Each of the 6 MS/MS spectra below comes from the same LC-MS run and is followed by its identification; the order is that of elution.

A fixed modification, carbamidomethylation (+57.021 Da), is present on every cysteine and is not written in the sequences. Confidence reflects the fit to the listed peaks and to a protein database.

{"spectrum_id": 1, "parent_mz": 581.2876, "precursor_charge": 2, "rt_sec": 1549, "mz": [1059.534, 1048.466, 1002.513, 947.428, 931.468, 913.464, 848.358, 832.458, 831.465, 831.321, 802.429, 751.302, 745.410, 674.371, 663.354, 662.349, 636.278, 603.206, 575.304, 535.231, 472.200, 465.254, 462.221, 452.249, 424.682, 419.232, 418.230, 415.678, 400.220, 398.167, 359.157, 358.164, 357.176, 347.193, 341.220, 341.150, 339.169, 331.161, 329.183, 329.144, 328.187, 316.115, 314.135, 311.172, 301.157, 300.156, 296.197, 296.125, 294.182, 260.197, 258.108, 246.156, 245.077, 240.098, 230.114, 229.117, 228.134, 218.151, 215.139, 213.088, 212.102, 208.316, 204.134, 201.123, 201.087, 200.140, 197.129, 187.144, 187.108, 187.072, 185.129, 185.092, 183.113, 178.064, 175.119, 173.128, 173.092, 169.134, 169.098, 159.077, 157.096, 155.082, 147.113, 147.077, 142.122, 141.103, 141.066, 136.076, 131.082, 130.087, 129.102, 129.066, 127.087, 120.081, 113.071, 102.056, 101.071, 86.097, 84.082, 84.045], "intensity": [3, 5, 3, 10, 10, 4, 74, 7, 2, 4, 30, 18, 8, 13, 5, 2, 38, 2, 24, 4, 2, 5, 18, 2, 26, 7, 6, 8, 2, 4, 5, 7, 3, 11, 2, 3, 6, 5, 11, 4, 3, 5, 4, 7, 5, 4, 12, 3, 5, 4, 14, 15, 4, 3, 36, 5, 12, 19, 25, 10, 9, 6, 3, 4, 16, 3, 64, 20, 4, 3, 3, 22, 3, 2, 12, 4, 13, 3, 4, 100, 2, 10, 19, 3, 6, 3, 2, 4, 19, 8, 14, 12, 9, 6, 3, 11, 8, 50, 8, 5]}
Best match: ITVPDTCEAR 0.99
Calculated monoisotopic mass: 1160.5496 Da | Matched intensity: 37% | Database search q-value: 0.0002
Peak labels: 84.045: immonium E-H2O, 86.097: immonium L/I, 102.056: immonium E, 175.119: y1, 187.144: a2, 197.129: b2-H2O, 215.139: b2, 246.156: y2, 296.125: internal PDT-H2O, 296.197: b3-H2O, 314.135: internal PDT, 415.678: y7-H2O++, 424.682: y7++, 535.231: y4, 603.206: internal PDTCE, 636.278: y5, 751.302: y6, 848.358: y7, 947.428: y8, 1048.466: y9

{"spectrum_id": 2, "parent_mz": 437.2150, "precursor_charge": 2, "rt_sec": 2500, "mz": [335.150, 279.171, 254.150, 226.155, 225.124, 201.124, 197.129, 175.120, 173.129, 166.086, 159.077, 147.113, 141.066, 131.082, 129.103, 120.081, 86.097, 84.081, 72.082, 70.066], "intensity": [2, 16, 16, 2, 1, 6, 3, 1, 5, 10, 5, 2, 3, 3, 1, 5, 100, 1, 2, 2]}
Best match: (pyro)-QLSNLCR 0.90
Calculated monoisotopic mass: 872.4174 Da | Matched intensity: 63% | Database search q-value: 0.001
Peak labels: 86.097: immonium L/I, 173.129: internal LS-CO, 175.120: y1, 197.129: a2, 201.124: internal LS, 225.124: b2, 335.150: y2

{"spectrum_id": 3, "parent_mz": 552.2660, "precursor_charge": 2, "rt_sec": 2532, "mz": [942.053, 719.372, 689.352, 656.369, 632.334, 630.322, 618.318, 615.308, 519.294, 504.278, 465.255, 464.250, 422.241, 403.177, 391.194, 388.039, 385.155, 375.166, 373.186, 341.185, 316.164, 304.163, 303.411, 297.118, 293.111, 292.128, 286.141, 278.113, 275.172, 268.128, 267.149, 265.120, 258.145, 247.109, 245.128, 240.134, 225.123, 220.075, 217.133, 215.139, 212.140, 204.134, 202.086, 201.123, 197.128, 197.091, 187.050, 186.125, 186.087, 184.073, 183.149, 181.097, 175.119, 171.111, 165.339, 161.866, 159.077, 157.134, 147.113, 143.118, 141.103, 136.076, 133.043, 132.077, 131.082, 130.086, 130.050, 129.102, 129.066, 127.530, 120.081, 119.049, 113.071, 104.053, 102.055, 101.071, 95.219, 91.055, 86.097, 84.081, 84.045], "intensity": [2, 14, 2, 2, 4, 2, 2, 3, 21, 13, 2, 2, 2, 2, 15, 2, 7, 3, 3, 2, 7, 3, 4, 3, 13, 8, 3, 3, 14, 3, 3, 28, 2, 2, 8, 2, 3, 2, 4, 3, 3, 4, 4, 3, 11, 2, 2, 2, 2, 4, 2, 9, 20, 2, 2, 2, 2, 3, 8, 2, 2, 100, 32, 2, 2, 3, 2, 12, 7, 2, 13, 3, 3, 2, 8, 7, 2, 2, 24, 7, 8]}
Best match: (pyro)-QICSQLSER 0.98
Calculated monoisotopic mass: 1102.5077 Da | Matched intensity: 32% | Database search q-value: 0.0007
Peak labels: 84.045: a1, 86.097: immonium L/I, 101.071: immonium Q, 102.055: immonium E, 133.043: immonium C(cam), 175.119: y1, 197.128: a2, 225.123: b2, 304.163: y2, 373.186: y3-H2O, 385.155: b3, 391.194: y3, 504.278: y4, 615.308: y5-NH3, 632.334: y5, 719.372: y6

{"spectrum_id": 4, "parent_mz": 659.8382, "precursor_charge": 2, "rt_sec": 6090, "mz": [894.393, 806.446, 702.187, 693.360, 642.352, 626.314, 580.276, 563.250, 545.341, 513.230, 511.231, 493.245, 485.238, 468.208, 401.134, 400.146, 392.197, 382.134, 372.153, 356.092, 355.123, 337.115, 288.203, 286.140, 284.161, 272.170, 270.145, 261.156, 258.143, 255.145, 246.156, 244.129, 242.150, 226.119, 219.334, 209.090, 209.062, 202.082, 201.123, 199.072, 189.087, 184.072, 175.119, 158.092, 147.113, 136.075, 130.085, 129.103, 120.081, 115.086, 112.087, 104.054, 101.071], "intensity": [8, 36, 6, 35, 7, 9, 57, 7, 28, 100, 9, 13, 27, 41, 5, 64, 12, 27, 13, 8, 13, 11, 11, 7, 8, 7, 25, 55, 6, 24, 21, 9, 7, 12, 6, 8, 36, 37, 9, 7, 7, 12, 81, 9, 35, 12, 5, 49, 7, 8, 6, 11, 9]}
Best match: (pyro)-QSSNILISTMNK 0.99
Calculated monoisotopic mass: 1317.6599 Da | Matched intensity: 60% | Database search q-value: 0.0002
Peak labels: 101.071: immonium Q, 104.054: immonium M, 129.103: y1-H2O, 130.085: y1-NH3, 147.113: y1, 184.072: internal SN-H2O, 189.087: internal ST, 199.072: b2, 201.123: internal IS, 202.082: internal SN, 244.129: y2-NH3, 261.156: y2, 372.153: a4, 382.134: b4-H2O, 392.197: y3, 400.146: b4, 485.238: a5, 493.245: y4, 513.230: b5, 563.250: y5-NH3, 580.276: y5, 626.314: b6, 693.360: y6, 806.446: y7

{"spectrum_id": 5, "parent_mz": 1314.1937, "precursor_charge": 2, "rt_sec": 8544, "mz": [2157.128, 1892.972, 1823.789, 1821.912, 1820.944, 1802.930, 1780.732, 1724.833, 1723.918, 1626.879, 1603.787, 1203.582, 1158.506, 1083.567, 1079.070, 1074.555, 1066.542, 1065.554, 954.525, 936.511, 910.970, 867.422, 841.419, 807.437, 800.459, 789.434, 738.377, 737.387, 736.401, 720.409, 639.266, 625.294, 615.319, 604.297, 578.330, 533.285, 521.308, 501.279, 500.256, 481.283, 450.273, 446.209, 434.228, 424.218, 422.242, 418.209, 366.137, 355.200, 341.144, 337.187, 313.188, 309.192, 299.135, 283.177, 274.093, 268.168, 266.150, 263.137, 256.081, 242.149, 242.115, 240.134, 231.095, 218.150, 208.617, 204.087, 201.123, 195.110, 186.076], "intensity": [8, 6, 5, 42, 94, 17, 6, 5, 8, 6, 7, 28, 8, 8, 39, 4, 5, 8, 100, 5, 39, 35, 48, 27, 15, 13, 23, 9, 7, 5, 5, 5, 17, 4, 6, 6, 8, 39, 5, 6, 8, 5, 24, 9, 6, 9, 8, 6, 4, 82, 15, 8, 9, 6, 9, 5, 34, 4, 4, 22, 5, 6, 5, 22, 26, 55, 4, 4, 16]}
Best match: LQAASPPAAPPSGSQALEPGPGLVTDAK 0.90
Calculated monoisotopic mass: 2626.3602 Da | Matched intensity: 55% | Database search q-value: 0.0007
Peak labels: 201.123: y2-NH3, 218.150: y2, 240.134: internal PAA, 242.115: internal PSG, 242.149: b2, 266.150: internal PPA, 268.168: internal PGL, 313.188: b3, 337.187: internal PPAA, 422.242: internal PGPGL, 434.228: y4, 521.308: internal PGPGLV, 533.285: y5, 736.401: b8, 789.434: b9-H2O, 800.459: y8, 807.437: b9, 910.970: y19++, 936.511: y10-H2O, 954.525: y10, 1065.554: y11-H2O, 1066.542: y11-NH3, 1079.070: y23++, 1083.567: y11, 1723.918: y18, 1802.930: y19-H2O, 1820.944: y19, 2157.128: y23

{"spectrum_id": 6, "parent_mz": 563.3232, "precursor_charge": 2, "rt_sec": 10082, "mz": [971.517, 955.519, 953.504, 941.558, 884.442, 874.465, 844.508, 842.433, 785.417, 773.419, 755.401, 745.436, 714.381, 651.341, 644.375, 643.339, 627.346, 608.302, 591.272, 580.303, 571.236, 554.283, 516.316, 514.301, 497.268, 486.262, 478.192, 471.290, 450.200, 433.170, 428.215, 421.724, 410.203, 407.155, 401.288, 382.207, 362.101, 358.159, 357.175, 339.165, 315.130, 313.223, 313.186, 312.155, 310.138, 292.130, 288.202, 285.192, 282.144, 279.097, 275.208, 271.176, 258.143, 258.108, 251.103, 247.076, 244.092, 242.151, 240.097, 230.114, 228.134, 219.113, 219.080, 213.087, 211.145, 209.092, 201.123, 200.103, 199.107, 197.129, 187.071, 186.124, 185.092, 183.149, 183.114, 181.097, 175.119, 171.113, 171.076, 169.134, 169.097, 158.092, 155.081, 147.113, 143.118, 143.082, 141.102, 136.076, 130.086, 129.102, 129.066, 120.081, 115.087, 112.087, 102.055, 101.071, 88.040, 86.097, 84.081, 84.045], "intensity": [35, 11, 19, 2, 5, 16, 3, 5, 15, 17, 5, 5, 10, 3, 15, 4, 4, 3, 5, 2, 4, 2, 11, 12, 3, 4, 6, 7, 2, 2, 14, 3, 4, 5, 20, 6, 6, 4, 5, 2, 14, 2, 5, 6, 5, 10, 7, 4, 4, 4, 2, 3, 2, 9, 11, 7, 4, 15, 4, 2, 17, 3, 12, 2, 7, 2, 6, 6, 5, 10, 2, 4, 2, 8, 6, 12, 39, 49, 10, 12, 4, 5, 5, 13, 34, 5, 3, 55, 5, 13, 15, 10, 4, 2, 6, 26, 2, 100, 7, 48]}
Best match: AVGLAAEPLER 0.98
Calculated monoisotopic mass: 1124.6190 Da | Matched intensity: 36% | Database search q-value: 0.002
Peak labels: 84.045: immonium E-H2O, 86.097: immonium L/I, 102.055: immonium E, 112.087: immonium R-NH3, 143.118: a2, 158.092: y1-NH3, 171.113: b2, 175.119: y1, 228.134: b3, 497.268: y4-NH3, 514.301: y4, 643.339: y5, 714.381: y6, 785.417: y7, 955.519: y9
Likely interfering peptide: IGAADYQPTEQDILR (3+, m/z 563.96): 242.151: b3, 288.202: y2, 313.186: b4, 401.288: y3, 428.215: b5, 516.316: y4, 644.375: y5, 773.419: y6, 874.465: y7, 971.517: y8

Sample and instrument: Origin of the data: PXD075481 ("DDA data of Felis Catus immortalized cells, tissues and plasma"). The sample was prepared from Felis catus. Sample conditions: material: brain tissue; health: healthy. Enzyme used for proteolysis: trypsin. Note that the data were acquired on Q Exactive HF with HCD fragmentation.